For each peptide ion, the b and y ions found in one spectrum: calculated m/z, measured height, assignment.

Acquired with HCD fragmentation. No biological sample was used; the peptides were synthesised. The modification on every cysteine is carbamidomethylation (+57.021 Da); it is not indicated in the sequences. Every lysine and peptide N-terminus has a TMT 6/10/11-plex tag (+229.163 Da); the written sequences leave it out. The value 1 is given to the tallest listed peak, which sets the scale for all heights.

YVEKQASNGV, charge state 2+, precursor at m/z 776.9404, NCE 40
393.234 (rel. int. 1.00) (b1), 553.834 (rel. int. 0.59) (b5 2+), 621.345 (rel. int. 0.50) (b3),
492.302 (rel. int. 0.45) (b2), 589.353 (rel. int. 0.31) (b6 2+), 689.890 (rel. int. 0.21) (b8 2+),
632.869 (rel. int. 0.18) (b7 2+), 932.536 (rel. int. 0.13) (y7), 1061.579 (rel. int. 0.11) (y8),
1160.647 (rel. int. 0.11) (y9), 718.401 (rel. int. 0.10) (b9 2+), 1106.661 (rel. int. 0.05) (b5),
175.108 (rel. int. 0.04) (y2), 978.602 (rel. int. 0.04) (b4), 289.151 (rel. int. 0.02) (y3)

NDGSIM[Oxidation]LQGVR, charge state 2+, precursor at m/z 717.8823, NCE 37
459.240 (rel. int. 1.00) (b2), 175.119 (rel. int. 0.72) (y1), 716.378 (rel. int. 0.72) (b5),
603.294 (rel. int. 0.62) (b4), 344.213 (rel. int. 0.34) (b1), 572.352 (rel. int. 0.21) (y5),
863.413 (rel. int. 0.21) (b6), 516.262 (rel. int. 0.17) (b3), 331.209 (rel. int. 0.14) (y3),
976.524 (rel. int. 0.14) (y9), 274.187 (rel. int. 0.03) (y2)

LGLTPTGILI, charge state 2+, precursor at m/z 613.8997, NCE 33
869.529 (rel. int. 1.00) (b7), 614.407 (rel. int. 0.94) (b4), 982.613 (rel. int. 0.66) (b8),
245.186 (rel. int. 0.39) (y2), 513.360 (rel. int. 0.16) (b3), 613.392 (rel. int. 0.16) (y6),
812.508 (rel. int. 0.09) (b6), 132.102 (rel. int. 0.04) (y1), 343.254 (rel. int. 0.04) (b1),
1095.698 (rel. int. 0.04) (b9), 400.276 (rel. int. 0.02) (b2)

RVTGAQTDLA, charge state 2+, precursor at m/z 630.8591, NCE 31
529.793 (rel. int. 1.00) (b8 2+), 586.335 (rel. int. 0.22) (b9 2+), 1058.579 (rel. int. 0.05) (b8),
203.139 (rel. int. 0.04) (y2), 421.756 (rel. int. 0.04) (b6 2+), 472.280 (rel. int. 0.04) (b7 2+),
842.505 (rel. int. 0.02) (b6), 714.446 (rel. int. 0.01) (b5)

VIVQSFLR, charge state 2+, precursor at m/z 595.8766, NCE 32
175.119 (rel. int. 1.00) (y1), 329.239 (rel. int. 0.80) (b1), 756.482 (rel. int. 0.38) (b5),
442.323 (rel. int. 0.35) (b2), 862.515 (rel. int. 0.32) (y7), 541.391 (rel. int. 0.31) (b3),
669.450 (rel. int. 0.28) (b4), 749.430 (rel. int. 0.22) (y6), 903.550 (rel. int. 0.18) (b6),
1016.634 (rel. int. 0.15) (b7), 522.303 (rel. int. 0.13) (y4), 650.362 (rel. int. 0.09) (y5),
288.203 (rel. int. 0.07) (y2)

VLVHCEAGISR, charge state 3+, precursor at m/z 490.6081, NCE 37
541.391 (rel. int. 1.00) (b3), 442.323 (rel. int. 0.79) (b2), 792.367 (rel. int. 0.50) (y7),
503.294 (rel. int. 0.41) (y5), 632.336 (rel. int. 0.35) (y6), 329.239 (rel. int. 0.28) (b1),
175.119 (rel. int. 0.23) (y1), 432.257 (rel. int. 0.18) (y4), 339.729 (rel. int. 0.17) (b4 2+),
484.265 (rel. int. 0.12) (b6 2+), 678.450 (rel. int. 0.12) (b4), 465.217 (rel. int. 0.10) (y8 2+),
419.744 (rel. int. 0.09) (b5 2+), 929.426 (rel. int. 0.07) (y8), 548.295 (rel. int. 0.06) (b8 2+),
262.151 (rel. int. 0.05) (y2), 252.150 (rel. int. 0.04) (y5 2+), 375.235 (rel. int. 0.03) (y3),
519.784 (rel. int. 0.03) (b7 2+), 316.672 (rel. int. 0.01) (y6 2+), 514.751 (rel. int. 0.01) (y9 2+),
1028.494 (rel. int. 0.01) (y9)

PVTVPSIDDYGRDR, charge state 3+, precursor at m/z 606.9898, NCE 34
333.670 (rel. int. 1.00) (y5 2+), 626.407 (rel. int. 0.48) (b4), 175.119 (rel. int. 0.47) (y1),
391.183 (rel. int. 0.45) (y6 2+), 527.339 (rel. int. 0.35) (b3), 822.925 (rel. int. 0.34) (b13 2+),
597.281 (rel. int. 0.29) (y10 2+), 426.291 (rel. int. 0.13) (b2), 1153.630 (rel. int. 0.10) (b9),
810.492 (rel. int. 0.09) (b6), 666.332 (rel. int. 0.07) (y5), 697.339 (rel. int. 0.06) (y12 2+),
1038.603 (rel. int. 0.06) (b8), 781.359 (rel. int. 0.05) (y6), 646.815 (rel. int. 0.04) (y11 2+),
290.146 (rel. int. 0.03) (y2), 448.696 (rel. int. 0.03) (y7 2+), 505.239 (rel. int. 0.03) (y8 2+),
896.386 (rel. int. 0.03) (y7), 1193.555 (rel. int. 0.03) (y10), 252.138 (rel. int. 0.02) (y4 2+)

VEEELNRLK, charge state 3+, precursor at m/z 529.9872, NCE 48
376.276 (rel. int. 1.00) (y1), 458.281 (rel. int. 0.68) (b2), 587.324 (rel. int. 0.64) (b3),
716.366 (rel. int. 0.54) (b4), 329.239 (rel. int. 0.52) (b1), 489.360 (rel. int. 0.50) (y2),
436.798 (rel. int. 0.11) (y5 2+), 829.450 (rel. int. 0.08) (b5), 943.493 (rel. int. 0.08) (b6),
501.319 (rel. int. 0.06) (y6 2+), 550.301 (rel. int. 0.05) (b7 2+), 323.234 (rel. int. 0.04) (y3 2+),
565.840 (rel. int. 0.04) (y7 2+), 380.256 (rel. int. 0.03) (y4 2+), 630.361 (rel. int. 0.03) (y8 2+),
759.504 (rel. int. 0.02) (y4), 872.588 (rel. int. 0.01) (y5), 1130.673 (rel. int. 0.01) (y7)

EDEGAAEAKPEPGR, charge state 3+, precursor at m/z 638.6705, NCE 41
329.193 (rel. int. 1.00) (y3), 555.289 (rel. int. 0.39) (y5), 474.240 (rel. int. 0.38) (b2),
175.119 (rel. int. 0.37) (y1), 680.361 (rel. int. 0.35) (b9 2+), 731.341 (rel. int. 0.28) (b5),
931.421 (rel. int. 0.26) (b7), 802.378 (rel. int. 0.23) (b6), 660.304 (rel. int. 0.21) (b4),
793.409 (rel. int. 0.19) (b11 2+), 1002.458 (rel. int. 0.18) (b8), 492.295 (rel. int. 0.17) (y7 2+),
359.213 (rel. int. 0.14) (b1), 603.282 (rel. int. 0.14) (b3), 720.886 (rel. int. 0.13) (y12 2+),
656.365 (rel. int. 0.11) (y11 2+), 870.446 (rel. int. 0.11) (b13 2+), 778.399 (rel. int. 0.08) (y13 2+),
983.584 (rel. int. 0.08) (y7), 1112.626 (rel. int. 0.05) (y8), 1183.663 (rel. int. 0.05) (y9),
1311.722 (rel. int. 0.04) (y11), 232.140 (rel. int. 0.03) (y2), 456.777 (rel. int. 0.03) (y6 2+),
912.546 (rel. int. 0.03) (y6), 458.236 (rel. int. 0.02) (y4), 556.817 (rel. int. 0.02) (y8 2+),
592.335 (rel. int. 0.02) (y9 2+), 627.854 (rel. int. 0.02) (y10 2+), 728.888 (rel. int. 0.02) (b10 2+)

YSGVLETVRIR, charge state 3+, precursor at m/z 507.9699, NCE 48
537.287 (rel. int. 1.00) (b3), 175.119 (rel. int. 0.64) (y1), 480.266 (rel. int. 0.45) (b2),
636.355 (rel. int. 0.35) (b4), 393.234 (rel. int. 0.29) (b1), 288.203 (rel. int. 0.14) (y2),
749.440 (rel. int. 0.06) (b5), 322.714 (rel. int. 0.05) (y5 2+), 444.304 (rel. int. 0.04) (y3),
493.311 (rel. int. 0.04) (y8 2+), 644.420 (rel. int. 0.04) (y5), 773.463 (rel. int. 0.04) (y6),
886.547 (rel. int. 0.04) (y7), 272.190 (rel. int. 0.03) (y4 2+), 443.777 (rel. int. 0.03) (y7 2+),
878.482 (rel. int. 0.03) (b6)